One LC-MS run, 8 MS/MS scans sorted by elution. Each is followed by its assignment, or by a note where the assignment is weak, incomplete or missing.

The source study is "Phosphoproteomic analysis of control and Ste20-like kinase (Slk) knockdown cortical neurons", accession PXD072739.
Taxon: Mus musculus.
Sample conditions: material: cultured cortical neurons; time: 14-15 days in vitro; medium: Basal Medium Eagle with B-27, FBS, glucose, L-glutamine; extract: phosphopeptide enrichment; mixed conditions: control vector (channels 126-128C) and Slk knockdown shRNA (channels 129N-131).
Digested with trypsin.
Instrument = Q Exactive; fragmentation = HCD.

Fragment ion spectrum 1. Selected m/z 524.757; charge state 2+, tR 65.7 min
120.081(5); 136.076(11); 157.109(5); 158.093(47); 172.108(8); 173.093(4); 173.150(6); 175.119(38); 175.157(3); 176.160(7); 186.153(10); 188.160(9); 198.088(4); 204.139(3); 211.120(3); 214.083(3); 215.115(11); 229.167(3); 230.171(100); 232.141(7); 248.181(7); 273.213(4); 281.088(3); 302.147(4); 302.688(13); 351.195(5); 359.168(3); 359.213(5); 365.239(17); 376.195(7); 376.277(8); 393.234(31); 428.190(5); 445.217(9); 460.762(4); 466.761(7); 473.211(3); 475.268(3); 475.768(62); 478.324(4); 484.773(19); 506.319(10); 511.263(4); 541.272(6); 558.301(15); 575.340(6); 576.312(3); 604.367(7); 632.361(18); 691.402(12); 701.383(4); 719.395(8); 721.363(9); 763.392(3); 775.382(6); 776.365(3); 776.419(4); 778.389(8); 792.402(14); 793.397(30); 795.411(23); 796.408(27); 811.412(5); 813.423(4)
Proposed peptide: [TMT6plex]-YLS[Phospho]GSGR (prob. 0.99)
Precursor neutral mass: 1047.499 Da
What each peak is: 230.171 -> cleaved tag; 475.768 -> prec-H3PO4++; 158.093 -> y1-NH3+; 175.119 -> y1+; 393.234 -> b1+; 632.361 -> b4-H3PO4+; 365.239 -> a1+; 558.301 -> y6-H3PO4+; 215.115 -> y2-NH3+; 136.076 -> imm(Y); 506.319 -> b2+; 445.217 -> y5-H3PO4+; 719.395 -> b5-H3PO4+; 376.195 -> y4+; 232.141 -> y2+; 575.340 -> b3-H3PO4+; 157.109 -> y1-H2O+; 302.147 -> y3-NH3+; 478.324 -> a2+; 776.419 -> b6-H3PO4+; 281.088 -> int LS[Phospho]; 359.168 -> y4-NH3+

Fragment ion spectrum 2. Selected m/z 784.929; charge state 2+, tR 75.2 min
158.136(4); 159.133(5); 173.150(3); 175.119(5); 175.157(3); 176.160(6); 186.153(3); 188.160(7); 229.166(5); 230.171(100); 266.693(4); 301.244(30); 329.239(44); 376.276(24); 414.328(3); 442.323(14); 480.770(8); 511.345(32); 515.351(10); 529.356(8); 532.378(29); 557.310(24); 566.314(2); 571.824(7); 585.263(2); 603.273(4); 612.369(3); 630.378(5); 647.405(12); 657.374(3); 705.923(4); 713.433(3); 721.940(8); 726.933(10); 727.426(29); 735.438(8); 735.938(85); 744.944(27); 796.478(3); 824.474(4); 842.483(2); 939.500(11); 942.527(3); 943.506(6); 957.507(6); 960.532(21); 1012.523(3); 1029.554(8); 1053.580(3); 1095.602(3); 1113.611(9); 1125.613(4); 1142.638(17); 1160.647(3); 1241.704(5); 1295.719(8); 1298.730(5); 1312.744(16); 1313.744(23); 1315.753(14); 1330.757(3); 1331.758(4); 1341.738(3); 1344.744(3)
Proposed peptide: [TMT6plex]-VIS[Phospho]PSEDRK[TMT6plex] (prob. 0.99)
Precursor neutral mass: 1567.843 Da
What each peak is: 230.171 -> cleaved tag; 735.938 -> prec-H3PO4++; 329.239 -> b1+; 511.345 -> b3-H3PO4+; 301.244 -> a1+; 532.378 -> y2+; 376.276 -> y1+; 960.532 -> y6+; 1142.638 -> y8-H3PO4+; 442.323 -> b2+; 647.405 -> y3+; 939.500 -> b7-H3PO4+; 515.351 -> y2-NH3+; 480.770 -> y6++; 1029.554 -> y7-H3PO4+; 571.824 -> y8-H3PO4++; 943.506 -> y6-NH3+; 630.378 -> y3-NH3+; 824.474 -> b6-H3PO4+; 414.328 -> a2+; 1095.602 -> b8-H3PO4+; 942.527 -> y6-H2O+; 585.263 -> int PSEDR

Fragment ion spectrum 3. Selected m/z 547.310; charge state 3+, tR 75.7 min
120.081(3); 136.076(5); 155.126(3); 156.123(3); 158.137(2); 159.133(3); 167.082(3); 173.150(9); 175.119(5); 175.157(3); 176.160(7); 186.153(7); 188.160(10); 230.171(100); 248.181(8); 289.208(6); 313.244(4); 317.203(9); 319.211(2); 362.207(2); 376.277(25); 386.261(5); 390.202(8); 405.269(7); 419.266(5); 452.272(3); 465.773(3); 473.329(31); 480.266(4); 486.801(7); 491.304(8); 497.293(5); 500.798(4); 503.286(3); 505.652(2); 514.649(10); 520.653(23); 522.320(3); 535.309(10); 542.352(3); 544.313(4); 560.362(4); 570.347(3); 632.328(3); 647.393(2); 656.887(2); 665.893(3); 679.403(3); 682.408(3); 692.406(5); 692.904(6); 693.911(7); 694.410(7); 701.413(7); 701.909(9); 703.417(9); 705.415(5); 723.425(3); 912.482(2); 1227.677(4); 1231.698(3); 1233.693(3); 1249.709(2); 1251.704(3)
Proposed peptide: [TMT6plex]-SYK[TMT6plex]YS[Phospho]PK[TMT6plex] (prob. 0.99)
Precursor neutral mass: 1638.908 Da
What each peak is: 230.171 -> cleaved tag; 473.329 -> y2+; 376.277 -> y1+; 535.309 -> b5-H3PO4++; 514.649 -> prec-H3PO4+++; 317.203 -> b1+; 289.208 -> a1+; 136.076 -> imm(Y); 705.415 -> y4-H3PO4+; 419.266 -> b3++; 480.266 -> b2+; 500.798 -> b4++; 542.352 -> y3-H3PO4+; 452.272 -> a2+

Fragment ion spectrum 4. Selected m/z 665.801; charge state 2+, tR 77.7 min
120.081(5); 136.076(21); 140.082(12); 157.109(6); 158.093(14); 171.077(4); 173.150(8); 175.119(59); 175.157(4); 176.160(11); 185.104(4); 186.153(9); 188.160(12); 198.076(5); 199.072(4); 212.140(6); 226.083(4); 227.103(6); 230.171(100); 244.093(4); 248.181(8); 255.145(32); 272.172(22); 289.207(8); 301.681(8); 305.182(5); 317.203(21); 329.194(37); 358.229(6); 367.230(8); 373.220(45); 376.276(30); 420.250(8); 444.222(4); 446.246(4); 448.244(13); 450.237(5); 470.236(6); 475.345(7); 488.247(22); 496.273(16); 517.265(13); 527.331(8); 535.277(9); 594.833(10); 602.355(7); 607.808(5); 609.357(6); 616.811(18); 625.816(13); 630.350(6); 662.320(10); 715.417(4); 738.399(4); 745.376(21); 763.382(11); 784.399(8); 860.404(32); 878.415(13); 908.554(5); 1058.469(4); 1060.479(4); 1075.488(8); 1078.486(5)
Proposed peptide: [TMT6plex]-SMS[Phospho]IDDTPR (prob. 0.99)
Precursor neutral mass: 1329.587 Da
What each peak is: 230.171 -> cleaved tag; 175.119 -> y1+; 373.220 -> y3+; 255.145 -> y2-NH3+; 860.404 -> b6-H3PO4+; 272.172 -> y2+; 488.247 -> y4+; 317.203 -> b1+; 745.376 -> b5-H3PO4+; 616.811 -> prec-H3PO4++; 158.093 -> y1-NH3+; 517.265 -> b3-H3PO4+; 448.244 -> b2+; 420.250 -> a2+; 289.207 -> a1+; 630.350 -> b4-H3PO4+; 470.236 -> y4-H2O+; 157.109 -> y1-H2O+

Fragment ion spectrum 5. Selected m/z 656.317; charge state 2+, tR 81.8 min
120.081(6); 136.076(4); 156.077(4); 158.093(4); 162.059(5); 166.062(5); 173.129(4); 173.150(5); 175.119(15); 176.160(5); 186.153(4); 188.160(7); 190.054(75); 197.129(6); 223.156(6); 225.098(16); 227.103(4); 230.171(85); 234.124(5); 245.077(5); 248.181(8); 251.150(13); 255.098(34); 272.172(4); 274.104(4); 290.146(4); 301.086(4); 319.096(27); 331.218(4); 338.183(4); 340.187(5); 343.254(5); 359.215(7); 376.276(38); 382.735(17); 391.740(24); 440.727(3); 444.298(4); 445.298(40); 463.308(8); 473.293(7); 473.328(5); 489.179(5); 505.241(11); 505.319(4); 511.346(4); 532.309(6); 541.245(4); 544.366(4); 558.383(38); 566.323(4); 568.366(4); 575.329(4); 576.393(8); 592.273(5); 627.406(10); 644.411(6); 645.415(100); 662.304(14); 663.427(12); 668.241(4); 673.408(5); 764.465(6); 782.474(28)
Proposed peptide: [Acetyl]-M[Oxidation]ELHS[Phospho]LSK[TMT6plex] (prob. 0.85) / [Acetyl]-M[Oxidation]ELHSLS[Phospho]K[TMT6plex] (prob. 0.15)
Precursor neutral mass: 1310.619 Da
What each peak is (top candidate): 645.415 -> y4-H3PO4+; 230.171 -> cleaved tag; 190.054 -> b1+; 445.298 -> y2-H2O+; 558.383 -> y3-H2O+; 376.276 -> y1+; 255.098 -> b2-CH4SO+; 782.474 -> y5-H3PO4+; 319.096 -> b2+; 391.740 -> y5-H3PO4++; 251.150 -> int LH; 505.241 -> b4-CH4SO+; 463.308 -> y2+; 576.393 -> y3+; 223.156 -> int LH-CO; 162.059 -> a1+; 301.086 -> b2-H2O+; 440.727 -> y5++

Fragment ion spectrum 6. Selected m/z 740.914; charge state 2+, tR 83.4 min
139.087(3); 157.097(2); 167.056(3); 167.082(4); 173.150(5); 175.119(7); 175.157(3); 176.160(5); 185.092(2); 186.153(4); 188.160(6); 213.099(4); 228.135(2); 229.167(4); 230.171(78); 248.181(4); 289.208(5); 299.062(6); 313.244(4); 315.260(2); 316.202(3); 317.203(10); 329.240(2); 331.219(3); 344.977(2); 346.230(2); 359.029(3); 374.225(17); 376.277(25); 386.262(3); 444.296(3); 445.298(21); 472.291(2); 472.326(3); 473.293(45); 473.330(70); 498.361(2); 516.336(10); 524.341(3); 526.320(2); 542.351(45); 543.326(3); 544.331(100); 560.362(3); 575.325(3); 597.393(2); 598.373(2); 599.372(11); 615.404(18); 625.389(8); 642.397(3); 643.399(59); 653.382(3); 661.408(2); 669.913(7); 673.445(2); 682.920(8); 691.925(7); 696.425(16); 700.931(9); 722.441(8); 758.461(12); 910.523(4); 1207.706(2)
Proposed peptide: [TMT6plex]-SGVAVPT[Phospho]SPK[TMT6plex] (prob. 0.60) / [TMT6plex]-SGVAVPTS[Phospho]PK[TMT6plex] (prob. 0.40)
Precursor neutral mass: 1479.813 Da
What each peak is (top candidate): 544.331 -> b4+; 230.171 -> cleaved tag; 473.330 -> y2+; 643.399 -> b5+; 542.351 -> y3-H2O+; 473.293 -> b3+; 376.277 -> y1+; 445.298 -> a3+; 615.404 -> a5+; 374.225 -> b2+; 516.336 -> a4+; 317.203 -> b1+; 722.441 -> b6-H2O+; 625.389 -> b5-H2O+; 691.925 -> prec-H3PO4++; 289.208 -> a1+; 167.082 -> int SP-H2O; 910.523 -> b8-H3PO4+; 560.362 -> y3+; 346.230 -> a2+; 526.320 -> b4-H2O+; 157.097 -> int GV; 228.135 -> int GVA; 185.092 -> int SP

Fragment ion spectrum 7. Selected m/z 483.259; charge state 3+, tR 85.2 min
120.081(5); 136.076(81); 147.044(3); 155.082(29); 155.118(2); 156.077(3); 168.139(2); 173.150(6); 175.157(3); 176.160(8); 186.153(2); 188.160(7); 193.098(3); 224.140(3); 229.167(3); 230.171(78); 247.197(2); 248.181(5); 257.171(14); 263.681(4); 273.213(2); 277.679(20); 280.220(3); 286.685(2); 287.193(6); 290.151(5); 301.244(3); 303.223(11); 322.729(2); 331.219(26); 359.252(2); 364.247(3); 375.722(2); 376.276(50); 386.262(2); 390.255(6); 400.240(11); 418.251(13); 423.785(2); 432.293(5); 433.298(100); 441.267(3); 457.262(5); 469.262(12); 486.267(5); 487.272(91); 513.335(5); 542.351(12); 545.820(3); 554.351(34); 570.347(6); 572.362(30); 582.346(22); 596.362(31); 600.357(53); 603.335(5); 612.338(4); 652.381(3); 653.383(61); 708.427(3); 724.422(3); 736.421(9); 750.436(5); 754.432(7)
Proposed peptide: [TMT6plex]-TSS[Phospho]LPGYGK[TMT6plex] (prob. 0.98)
Precursor neutral mass: 1446.755 Da
What each peak is: 433.298 -> y2+; 487.272 -> b3-H3PO4+; 136.076 -> imm(Y); 230.171 -> cleaved tag; 653.383 -> y4+; 600.357 -> b4-H3PO4+; 376.276 -> y1+; 596.362 -> y3+; 155.082 -> int PG; 331.219 -> b1+; 418.251 -> b2+; 400.240 -> b2-H2O+; 303.223 -> a1+; 754.432 -> b6-H3PO4+; 390.255 -> a2+; 750.436 -> y5+; 359.252 -> y1-NH3+; 375.722 -> y5++

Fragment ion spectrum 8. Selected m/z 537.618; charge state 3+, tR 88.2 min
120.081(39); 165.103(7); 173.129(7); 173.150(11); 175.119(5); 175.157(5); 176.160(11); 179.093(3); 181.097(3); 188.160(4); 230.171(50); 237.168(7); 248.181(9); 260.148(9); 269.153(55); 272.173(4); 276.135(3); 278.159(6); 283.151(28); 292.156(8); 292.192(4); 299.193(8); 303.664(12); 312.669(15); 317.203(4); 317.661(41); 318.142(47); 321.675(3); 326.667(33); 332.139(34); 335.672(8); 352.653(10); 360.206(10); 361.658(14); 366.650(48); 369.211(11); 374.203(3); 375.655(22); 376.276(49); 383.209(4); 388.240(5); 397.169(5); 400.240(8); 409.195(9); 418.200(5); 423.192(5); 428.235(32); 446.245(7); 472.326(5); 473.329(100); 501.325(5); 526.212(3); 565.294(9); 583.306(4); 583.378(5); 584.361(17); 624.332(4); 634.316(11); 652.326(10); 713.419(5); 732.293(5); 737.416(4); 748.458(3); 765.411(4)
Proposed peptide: [TMT6plex]-S[Phospho]EHSLFQPK[TMT6plex] (prob. 0.95) / [TMT6plex]-SEHS[Phospho]LFQPK[TMT6plex] (prob. 0.05)
Precursor neutral mass: 1609.832 Da
What each peak is (top candidate): 473.329 -> y2+; 230.171 -> cleaved tag; 376.276 -> y1+; 366.650 -> b4-H2O++; 120.081 -> imm(F); 332.139 -> b3++; 326.667 -> b4-H3PO4++; 428.235 -> b2-H3PO4+; 283.151 -> b3-H3PO4++; 375.655 -> b4++; 584.361 -> y3-NH3+; 652.326 -> b4-H3PO4+; 565.294 -> b3-H3PO4+; 237.168 -> y2++; 397.169 -> b1+; 732.293 -> b4-H2O+; 583.378 -> y3-H2O+; 423.192 -> b5-H2O++; 765.411 -> b5-H3PO4+; 383.209 -> b5-H3PO4++; 526.212 -> b2+; 276.135 -> int FQ; 748.458 -> y4+